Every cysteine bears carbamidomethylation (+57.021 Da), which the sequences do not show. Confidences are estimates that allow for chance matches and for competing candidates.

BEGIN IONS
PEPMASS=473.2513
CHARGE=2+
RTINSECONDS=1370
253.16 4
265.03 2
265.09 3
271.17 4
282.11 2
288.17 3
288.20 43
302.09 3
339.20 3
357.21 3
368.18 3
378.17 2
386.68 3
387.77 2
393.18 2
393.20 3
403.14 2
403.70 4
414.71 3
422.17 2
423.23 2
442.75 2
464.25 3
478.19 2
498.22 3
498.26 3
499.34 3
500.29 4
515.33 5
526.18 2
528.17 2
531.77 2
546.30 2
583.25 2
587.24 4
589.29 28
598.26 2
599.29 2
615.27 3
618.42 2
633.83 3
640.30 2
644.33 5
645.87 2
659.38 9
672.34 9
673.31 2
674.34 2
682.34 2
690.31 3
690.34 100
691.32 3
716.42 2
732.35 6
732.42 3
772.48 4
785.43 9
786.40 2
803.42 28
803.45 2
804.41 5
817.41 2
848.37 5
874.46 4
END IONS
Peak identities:
- y2, 288.20
- y5, 589.29
- y6, 690.34
- y7, 803.42
- y8, 874.46
- b4, 357.21
- y2-NH3, 271.17
- y6-NH3, 673.31
- y7-NH3, 786.40
- b4-H2O, 339.20
- p-H2O(2+), 464.25
- int(DAD), 302.09
Interpretation: AALTDADIR
Probability: 0.99
Other contenders: -
Elemental formula: C39H68N12O15; Theoretical neutral mass: 944.4927 Da; Mass error: -4.9 ppm; Explained intensity: 58%; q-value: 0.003

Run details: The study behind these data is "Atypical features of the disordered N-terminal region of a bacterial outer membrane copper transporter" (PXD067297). Sample species: Caulobacter vibrioides NA1000. The sample: strain: NA1000; medium: PYE. The digestion used trypsin. The spectra were recorded on timsTOF Pro.